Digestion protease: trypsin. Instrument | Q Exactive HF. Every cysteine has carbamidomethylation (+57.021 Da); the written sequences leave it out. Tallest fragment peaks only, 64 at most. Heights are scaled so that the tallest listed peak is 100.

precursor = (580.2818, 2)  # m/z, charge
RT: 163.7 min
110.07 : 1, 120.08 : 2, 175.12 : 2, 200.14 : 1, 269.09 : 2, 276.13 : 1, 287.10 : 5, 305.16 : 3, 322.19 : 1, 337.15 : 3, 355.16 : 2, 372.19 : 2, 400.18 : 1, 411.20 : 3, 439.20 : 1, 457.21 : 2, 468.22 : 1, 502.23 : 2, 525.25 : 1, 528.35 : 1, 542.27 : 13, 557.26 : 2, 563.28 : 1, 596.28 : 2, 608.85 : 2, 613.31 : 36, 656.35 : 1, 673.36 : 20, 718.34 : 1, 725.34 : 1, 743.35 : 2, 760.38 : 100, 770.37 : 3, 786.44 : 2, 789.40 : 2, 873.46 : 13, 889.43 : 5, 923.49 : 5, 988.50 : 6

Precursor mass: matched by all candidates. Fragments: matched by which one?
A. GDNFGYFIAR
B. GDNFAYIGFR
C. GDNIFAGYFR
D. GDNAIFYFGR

C, namely GDNIFAGYFR. Matches among the b and y ions: 3 for A, 4 for B, 8 for C and 4 for D.

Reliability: 0.99
Assigned peaks: 175.12 y1, 322.19 y2, 542.27 y4, 613.31 y5, 760.38 y6, 873.46 y7, 287.10 b3, 400.18 b4, 305.16 y2-NH3, 468.22 y3-NH3, 525.25 y4-NH3, 596.28 y5-NH3, 743.35 y6-NH3, 269.09 b3-H2O, 372.19 a4, 276.13 FAG internal, 439.20 FAGY internal, 120.08 F immonium